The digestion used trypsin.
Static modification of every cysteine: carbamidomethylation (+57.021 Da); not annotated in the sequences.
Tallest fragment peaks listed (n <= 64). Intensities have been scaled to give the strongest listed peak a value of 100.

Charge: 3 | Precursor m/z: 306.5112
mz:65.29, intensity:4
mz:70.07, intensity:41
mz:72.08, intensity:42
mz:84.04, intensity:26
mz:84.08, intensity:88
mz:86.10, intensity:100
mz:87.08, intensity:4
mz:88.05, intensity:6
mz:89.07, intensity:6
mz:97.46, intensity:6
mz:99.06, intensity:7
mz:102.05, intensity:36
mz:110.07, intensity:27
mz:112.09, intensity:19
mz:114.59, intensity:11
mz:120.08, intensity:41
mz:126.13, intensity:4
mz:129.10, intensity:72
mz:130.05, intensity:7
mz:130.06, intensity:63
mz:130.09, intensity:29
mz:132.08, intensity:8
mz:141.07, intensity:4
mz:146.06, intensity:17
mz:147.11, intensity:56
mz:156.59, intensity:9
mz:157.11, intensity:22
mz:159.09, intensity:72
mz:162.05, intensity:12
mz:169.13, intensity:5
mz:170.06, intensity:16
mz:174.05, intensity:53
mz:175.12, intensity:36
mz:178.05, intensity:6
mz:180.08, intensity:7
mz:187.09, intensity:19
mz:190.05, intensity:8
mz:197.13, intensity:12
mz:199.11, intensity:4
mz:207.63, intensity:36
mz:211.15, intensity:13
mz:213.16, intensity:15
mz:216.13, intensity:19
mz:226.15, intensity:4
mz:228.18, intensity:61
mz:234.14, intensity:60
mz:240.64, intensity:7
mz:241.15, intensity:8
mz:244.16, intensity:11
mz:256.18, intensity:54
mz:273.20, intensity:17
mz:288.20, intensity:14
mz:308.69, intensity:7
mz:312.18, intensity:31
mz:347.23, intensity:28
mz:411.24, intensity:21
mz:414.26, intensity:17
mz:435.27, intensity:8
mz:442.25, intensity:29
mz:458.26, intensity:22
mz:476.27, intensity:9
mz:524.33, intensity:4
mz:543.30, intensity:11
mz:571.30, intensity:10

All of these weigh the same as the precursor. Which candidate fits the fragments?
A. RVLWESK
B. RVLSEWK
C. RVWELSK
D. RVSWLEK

The peptide is RVWELSK (C). Matched fragment ions of the b and y series: 3 for A, 2 for B, 7 for C and 2 for D.

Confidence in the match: high, 99%
Peak assignments: 86.10 -> L/I immonium; 84.08 -> K-17 immonium; 159.09 -> W immonium; 129.10 -> y1-18; 228.18 -> a2; 234.14 -> y2; 147.11 -> y1; 256.18 -> b2; 72.08 -> V immonium; 120.08 -> b2-17^2; 102.05 -> E immonium; 130.09 -> y1-17; 442.25 -> b3; 347.23 -> y3; 84.04 -> E-18 immonium; 458.26 -> y4-18; 112.09 -> R-17 immonium; 216.13 -> y2-18; 414.26 -> a3; 543.30 -> a4; 571.30 -> b4; 476.27 -> y4